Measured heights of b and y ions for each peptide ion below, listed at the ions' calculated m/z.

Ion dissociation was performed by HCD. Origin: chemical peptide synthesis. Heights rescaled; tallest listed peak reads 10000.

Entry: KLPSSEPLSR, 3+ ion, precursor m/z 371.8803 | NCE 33
1) 175.119=3674 = y1
2) 236.648=2627 = y4++
3) 242.186=736 = b2
4) 262.151=3433 = y2
5) 339.239=135 = b3
6) 375.235=5127 = y3
7) 426.271=190 = b4
8) 472.288=10000 = y4
9) 513.303=341 = b5
10) 642.346=401 = b6

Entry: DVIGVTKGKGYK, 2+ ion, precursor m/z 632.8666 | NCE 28
1) 147.113=2642 = y1
2) 215.103=5010 = b2
3) 310.176=464 = y2
4) 328.187=848 = b3
5) 367.198=928 = y3
6) 385.208=2703 = b4
7) 469.277=3503 = y9++
8) 484.277=866 = b5
9) 525.819=9360 = y10++
10) 552.314=1577 = y5
11) 575.353=892 = y11++
12) 680.409=820 = y6
13) 781.457=4170 = y7
14) 880.525=1661 = y8
15) 898.536=515 = b9
16) 937.547=10000 = y9
17) 955.557=402 = b10
18) 1050.631=3584 = y10
19) 1118.620=1053 = b11

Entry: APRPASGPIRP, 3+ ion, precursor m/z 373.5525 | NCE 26
1) 116.071=506 = y1
2) 211.629=443 = b4++
3) 241.658=5869 = y4++
4) 270.169=1151 = y5++
5) 272.172=629 = y2
6) 290.664=568 = b6++
7) 325.198=521 = b3
8) 385.256=2935 = y3
9) 422.251=493 = b4
10) 475.780=1274 = y9++
11) 482.309=5166 = y4
12) 493.288=2413 = b5
13) 524.307=10000 = y10++
14) 539.330=2852 = y5
15) 580.320=1098 = b6
16) 626.362=1115 = y6
17) 637.342=1843 = b7

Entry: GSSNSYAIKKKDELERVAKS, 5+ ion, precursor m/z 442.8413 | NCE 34
1) 106.050=6318 = y1
2) 145.061=6060 = b2
3) 234.145=2260 = y2
4) 280.679=485 = y5++
5) 305.182=553 = y3
6) 392.219=390 = y10+++
7) 401.743=1697 = y7++
8) 433.168=356 = b5
9) 434.917=751 = y11+++
10) 466.264=2408 = y8++
11) 477.616=3591 = y12+++
12) 515.310=3711 = y13+++
13) 523.777=2612 = y9++
14) 538.989=10000 = y14+++
15) 560.352=1222 = y5
16) 587.825=4397 = y10++
17) 593.344=5303 = y15+++
18) 622.355=4792 = y16+++
19) 651.872=6206 = y11++
20) 660.369=925 = y17+++
21) 689.394=2234 = y6
22) 715.920=5786 = y12++
23) 772.462=1575 = y13++
24) 802.478=1495 = y7
25) 807.981=3789 = y14++
26) 889.512=596 = y15++
27) 931.521=1263 = y8
28) 1046.548=1945 = y9
29) 1174.643=1719 = y10
30) 1302.738=640 = y11

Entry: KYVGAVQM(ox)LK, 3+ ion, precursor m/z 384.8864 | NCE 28
1) 147.113=1125 = y1
2) 260.197=788 = y2
3) 268.149=234 = y4++
4) 292.166=230 = b2
5) 317.683=757 = y5++
6) 391.234=264 = b3
7) 407.232=1724 = y3
8) 448.255=2019 = b4
9) 519.293=10000 = b5
10) 535.291=5049 = y4
11) 618.361=833 = b6
12) 634.359=1176 = y5
13) 746.420=224 = b7
14) 762.418=99 = y7

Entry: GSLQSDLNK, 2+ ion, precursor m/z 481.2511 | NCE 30
1) 145.061=1339 = b2
2) 147.113=2661 = y1
3) 258.145=1202 = b3
4) 261.156=1882 = y2
5) 352.682=1118 = y6++
6) 374.240=1388 = y3
7) 386.203=786 = b4
8) 409.224=1951 = y7++
9) 473.235=619 = b5
10) 489.267=920 = y4
11) 576.299=10000 = y5
12) 704.357=8291 = y6
13) 817.441=2329 = y7

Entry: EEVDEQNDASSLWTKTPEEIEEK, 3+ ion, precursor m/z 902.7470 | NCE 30
1) 147.113=1931 = y1
2) 259.092=10000 = b2
3) 276.155=1949 = y2
4) 405.198=2141 = y3
5) 518.282=1553 = y4
6) 795.406=1926 = y13++
7) 838.923=4243 = y14++
8) 873.420=6968 = y7
9) 874.441=6392 = y15++
10) 931.955=1831 = y16++
11) 974.468=3687 = y8
12) 988.976=6147 = y17++
13) 1053.005=3293 = y18++
14) 1117.527=2622 = y19++
15) 1175.040=7236 = y20++
16) 1203.610=3396 = y10
17) 1224.574=2749 = y21++
18) 1389.690=2505 = y11

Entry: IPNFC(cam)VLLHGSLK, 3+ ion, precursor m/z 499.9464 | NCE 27
1) 147.113=826 = y1
2) 211.144=693 = b2
3) 260.197=283 = y2
4) 271.158=1136 = y5++
5) 327.700=453 = y6++
6) 347.229=230 = y3
7) 384.242=242 = y7++
8) 404.250=1256 = y4
9) 433.777=268 = y8++
10) 513.792=1021 = y9++
11) 541.309=2206 = y5
12) 547.794=150 = b9++
13) 576.305=99 = b10++
14) 587.326=2311 = y10++
15) 619.821=560 = b11++
16) 632.286=392 = b5
17) 644.348=3685 = y11++
18) 654.393=1952 = y6
19) 676.363=107 = b12++
20) 692.874=10000 = y12++
21) 731.354=1270 = b6
22) 767.477=1218 = y7
23) 844.439=784 = b7
24) 866.546=652 = y8
25) 957.523=216 = b8
26) 1026.576=779 = y9
27) 1173.645=463 = y10
28) 1287.688=123 = y11

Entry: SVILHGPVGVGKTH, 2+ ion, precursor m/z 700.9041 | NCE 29
1) 156.077=7852 = y1
2) 187.108=2876 = b2
3) 257.124=4478 = y2
4) 300.192=7563 = b3
5) 385.219=553 = y3
6) 397.730=93 = y8++
7) 413.276=1648 = b4
8) 426.240=283 = y9++
9) 442.241=2240 = y4
10) 494.770=7070 = y10++
11) 541.309=454 = y5
12) 550.335=3689 = b5
13) 551.312=3674 = y11++
14) 598.331=2305 = y6
15) 607.356=2822 = b6
16) 607.854=2859 = y12++
17) 623.369=1112 = b13++
18) 657.388=277 = y13++
19) 697.399=429 = y7
20) 794.452=3633 = y8
21) 803.477=1037 = b8
22) 851.473=10000 = y9
23) 860.499=659 = b9
24) 959.567=1801 = b10
25) 988.532=5605 = y10
26) 1016.589=580 = b11
27) 1101.616=1395 = y11
28) 1144.684=2172 = b12
29) 1214.700=313 = y12
30) 1245.731=765 = b13

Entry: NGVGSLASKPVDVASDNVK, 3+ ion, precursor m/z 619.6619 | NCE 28
1) 147.113=952 = y1
2) 172.072=2542 = b2
3) 246.181=205 = y2
4) 271.140=3474 = b3
5) 360.224=288 = y3
6) 522.272=859 = y10++
7) 562.283=700 = y5
8) 563.299=507 = b12++
9) 586.320=720 = y11++
10) 629.836=907 = y12++
11) 633.320=1116 = y6
12) 665.354=2361 = y13++
13) 721.896=1553 = y14++
14) 732.389=447 = y7
15) 765.412=1333 = y15++
16) 793.923=10000 = y16++
17) 843.457=1270 = y17++
18) 847.416=760 = y8
19) 1043.537=2285 = y10

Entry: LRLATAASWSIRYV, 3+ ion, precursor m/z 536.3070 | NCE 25
1) 118.086=2837 = y1
2) 349.221=887 = b7++
3) 392.737=1246 = b8++
4) 412.227=1578 = y6++
5) 437.251=2089 = y3
6) 550.335=3921 = y4
7) 555.361=1364 = b5
8) 626.398=2217 = b6
9) 637.367=10000 = y5
10) 663.886=1796 = b12++
11) 697.436=4863 = b7
12) 745.417=1829 = b13++
13) 784.468=3838 = b8
14) 823.446=3818 = y6
15) 910.478=1885 = y7

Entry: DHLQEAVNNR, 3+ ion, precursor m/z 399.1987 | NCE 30
1) 175.119=3799 = y1
2) 202.106=118 = y3++
3) 247.622=234 = b4++
4) 251.640=206 = y4++
5) 253.093=3901 = b2
6) 287.159=38 = y5++
7) 289.162=1251 = y2
8) 312.143=348 = b5++
9) 366.177=3591 = b3
10) 403.205=10000 = y3
11) 494.236=3003 = b4
12) 502.273=6001 = y4
13) 573.310=1464 = y5
14) 623.278=3625 = b5
15) 694.315=1241 = b6
16) 702.353=249 = y6
17) 793.384=43 = b7

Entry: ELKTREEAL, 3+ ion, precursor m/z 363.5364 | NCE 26
1) 132.102=10000 = y1
2) 243.134=750 = b2
3) 379.214=1027 = b6++
4) 443.735=2583 = b7++
5) 479.254=3938 = b8++
6) 886.463=826 = b7

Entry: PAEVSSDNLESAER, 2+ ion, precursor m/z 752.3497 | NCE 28
1) 169.097=4883 = b2
2) 175.119=1877 = y1
3) 298.140=6621 = b3
4) 397.208=3794 = b4
5) 686.299=1353 = b7
6) 818.400=2195 = y7
7) 1020.459=3594 = y9
8) 1107.491=10000 = y10
9) 1206.560=3389 = y11
10) 1335.602=2595 = y12